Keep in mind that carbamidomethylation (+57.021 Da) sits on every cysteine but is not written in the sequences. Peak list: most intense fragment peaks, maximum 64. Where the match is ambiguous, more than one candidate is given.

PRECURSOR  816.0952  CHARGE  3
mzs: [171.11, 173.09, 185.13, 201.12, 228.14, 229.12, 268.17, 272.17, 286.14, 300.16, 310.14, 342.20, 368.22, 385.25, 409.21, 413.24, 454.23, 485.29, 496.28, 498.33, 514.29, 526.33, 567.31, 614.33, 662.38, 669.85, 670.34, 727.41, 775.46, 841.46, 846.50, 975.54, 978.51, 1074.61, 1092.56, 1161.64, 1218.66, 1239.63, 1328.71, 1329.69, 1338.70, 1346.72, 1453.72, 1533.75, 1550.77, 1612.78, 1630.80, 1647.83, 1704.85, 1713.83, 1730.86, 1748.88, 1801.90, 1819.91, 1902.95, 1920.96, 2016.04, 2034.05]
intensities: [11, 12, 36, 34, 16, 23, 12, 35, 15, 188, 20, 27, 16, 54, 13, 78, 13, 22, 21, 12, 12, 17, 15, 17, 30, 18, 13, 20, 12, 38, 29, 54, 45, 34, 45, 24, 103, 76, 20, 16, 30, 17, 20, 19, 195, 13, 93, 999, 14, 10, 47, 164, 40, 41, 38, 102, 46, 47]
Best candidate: ALDILTATPPDVFNHNLENVPR (very high)
PTMs: none
Chemical formula: C109H172N30O34
Precursor error: -0.6 ppm
Intensity explained: 84%
Cleavages seen: 18 of 21
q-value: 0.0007
Neutral mass: 2445.264 Da
Order not shown by the fragments: A1-L2, N19-V20, P21-R22
Marked peaks: int(TA) 173.09, b2 185.13, int(LD-CO) 201.12, int(NL) 228.14, int(LD) 229.12, y2 272.17, b3 300.16, int(PPD) 310.14, int(LDI) 342.20, a4 385.25, int(PPDV) 409.21, b4 413.24, y4 485.29, a5 498.33, b5 526.33, y5 614.33, y11²⁺ 669.85, y6 727.41, y7 841.46, y8 978.51, y9 1092.56, y10 1239.63, y11 1338.70, y12 1453.72, y13-NH3 1533.75, y13 1550.77, y14-NH3 1630.80, y14 1647.83, y15-H2O 1730.86, y15 1748.88, y16-H2O 1801.90, y16 1819.91, y17-H2O 1902.95, y17 1920.96, y18-H2O 2016.04, y18 2034.05

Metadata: The sample originates from Enterobacter cloacae. Experimental condition: strain: ATCC 23355; material: cell lysate; extract: streptavidin enrichment of click-labelled proteins. The digest was prepared with trypsin. Source instrument: Q Exactive Plus. Where isotope peaks gave a fragment's charge, it was converted to its singly charged m/z.